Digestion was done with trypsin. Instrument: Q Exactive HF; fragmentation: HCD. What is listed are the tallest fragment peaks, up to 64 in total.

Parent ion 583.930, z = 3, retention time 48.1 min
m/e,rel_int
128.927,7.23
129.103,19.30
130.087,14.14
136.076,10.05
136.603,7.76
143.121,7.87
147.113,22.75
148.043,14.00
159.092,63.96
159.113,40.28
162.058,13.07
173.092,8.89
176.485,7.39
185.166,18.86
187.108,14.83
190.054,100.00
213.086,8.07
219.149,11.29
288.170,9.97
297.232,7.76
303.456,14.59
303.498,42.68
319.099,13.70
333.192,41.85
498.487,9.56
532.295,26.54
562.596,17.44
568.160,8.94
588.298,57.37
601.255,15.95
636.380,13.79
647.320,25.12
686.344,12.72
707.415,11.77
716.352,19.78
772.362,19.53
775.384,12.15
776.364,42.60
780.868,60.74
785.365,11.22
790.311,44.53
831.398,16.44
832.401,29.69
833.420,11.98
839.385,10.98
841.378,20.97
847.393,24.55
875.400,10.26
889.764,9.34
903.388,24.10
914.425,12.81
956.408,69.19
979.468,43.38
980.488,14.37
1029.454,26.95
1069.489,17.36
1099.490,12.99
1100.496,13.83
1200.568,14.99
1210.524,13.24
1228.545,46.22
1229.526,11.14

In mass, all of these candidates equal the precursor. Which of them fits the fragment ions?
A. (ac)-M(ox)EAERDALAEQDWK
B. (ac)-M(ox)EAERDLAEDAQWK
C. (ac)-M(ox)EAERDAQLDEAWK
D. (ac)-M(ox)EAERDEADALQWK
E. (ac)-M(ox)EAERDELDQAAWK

Answer: B, (ac)-M(ox)EAERDLAEDAQWK.

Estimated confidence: 0.99
Labelled peaks:
| m/z | ion |
|---|---|
| 147.113 | y1 |
| 333.192 | y2 |
| 532.295 | y4 |
| 647.320 | y5 |
| 776.364 | y6 |
| 847.393 | y7 |
| 716.352 | y12++ |
| 780.868 | y13++ |
| 190.054 | b1 |
| 319.099 | b2 |
| 790.311 | b6 |
| 903.388 | b7 |
| 129.103 | y1-H2O |
| 130.087 | y1-NH3 |
| 772.362 | y13-NH3++ |
| 956.408 | b8-H2O |
| 162.058 | a1 |
| 562.596 | precursor-CH4SO+++ |
| 875.400 | precursor++ |
| 159.092 | immonium W |